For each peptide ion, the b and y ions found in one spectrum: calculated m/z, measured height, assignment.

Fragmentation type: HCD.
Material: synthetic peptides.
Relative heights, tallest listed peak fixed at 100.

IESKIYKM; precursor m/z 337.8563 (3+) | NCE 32
150.058(99) (y1)
243.134(6) (b2)
278.153(100) (y2)
341.701(5) (y5++)
385.217(9) (y6++)
441.217(36) (y3)
458.261(33) (b4)
554.301(28) (y4)
682.396(8) (y5)

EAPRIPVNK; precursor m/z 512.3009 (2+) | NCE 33
147.113(100) (y1)
201.087(13) (b2)
261.156(87) (y2)
284.166(8) (b5++)
332.692(8) (b6++)
360.224(4) (y3)
412.261(40) (y7++)
447.780(26) (y8++)
454.241(25) (b4)
457.277(21) (y4)
567.325(41) (b5)
570.361(6) (y5)
664.378(7) (b6)
763.446(94) (b7)
823.515(63) (y7)
877.489(54) (b8)

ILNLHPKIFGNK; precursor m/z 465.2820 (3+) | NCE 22
147.113(1) (y1)
227.175(14) (b2)
261.156(1) (y2)
318.177(1) (y3)
341.218(2) (b3)
402.242(6) (y7++)
408.758(1) (b7++)
454.302(1) (b4)
470.772(6) (y8++)
527.314(5) (y9++)
578.330(1) (y5)
584.335(100) (y10++)
591.361(2) (b5)
624.367(1) (b11++)
640.877(64) (y11++)
803.477(5) (y7)
816.509(1) (b7)
940.536(1) (y8)